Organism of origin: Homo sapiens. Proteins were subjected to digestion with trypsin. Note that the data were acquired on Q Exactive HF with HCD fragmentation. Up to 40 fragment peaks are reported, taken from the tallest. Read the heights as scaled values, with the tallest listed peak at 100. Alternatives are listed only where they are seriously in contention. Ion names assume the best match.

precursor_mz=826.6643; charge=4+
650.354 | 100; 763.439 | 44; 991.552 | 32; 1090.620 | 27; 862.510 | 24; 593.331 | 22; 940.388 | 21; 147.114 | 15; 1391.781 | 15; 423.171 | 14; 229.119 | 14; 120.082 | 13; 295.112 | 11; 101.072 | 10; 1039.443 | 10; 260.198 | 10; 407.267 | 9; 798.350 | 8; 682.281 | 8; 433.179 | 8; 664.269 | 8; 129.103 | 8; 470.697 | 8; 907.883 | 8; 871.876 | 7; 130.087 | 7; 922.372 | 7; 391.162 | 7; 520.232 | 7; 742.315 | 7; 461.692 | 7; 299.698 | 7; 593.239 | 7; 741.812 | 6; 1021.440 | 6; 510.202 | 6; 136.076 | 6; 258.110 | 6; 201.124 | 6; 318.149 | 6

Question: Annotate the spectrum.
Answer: 147.114 = y1 +K, 260.198 = y2 +L, 407.267 = y3 +F, 593.331 = y5 +GE, 650.354 = y6 +G, 763.439 = y7 +L, 862.510 = y8 +V, 991.552 = y9 +E, 1090.620 = y10 +V, 1391.781 = y13 +STL, 295.112 = b2 +M[+15.9949]F, 423.171 = b3 +Q, 510.202 = b4 +S, 940.388 = b10, 129.103 = y1-H2O, 130.087 = y1-NH3, 593.239 = b5-H2O, 922.372 = b10-H2O, 1021.440 = b11-H2O, 201.124 = internal VE-CO, 229.119 = internal VE, 258.110 = internal QE, 318.149 = internal M[+15.9949]AV, 391.162 = internal GGEF, 101.072 = imm. Q, 120.082 = imm. F

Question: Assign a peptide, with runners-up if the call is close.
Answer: M[+15.9949]FQSTAGSGGVQEDALM[+15.9949]AVSTLVEVLGGEFLK
ID confidence: near certain, 99%

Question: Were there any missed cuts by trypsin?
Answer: Missed sites: 0.

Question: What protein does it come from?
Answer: Importin subunit beta-1 (KPNB1, Q14974), residues 614 to 645.

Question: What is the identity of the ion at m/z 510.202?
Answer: Peak at m/z 510.202, assigned b4: the first 4 residues (MFQS), charge 1+.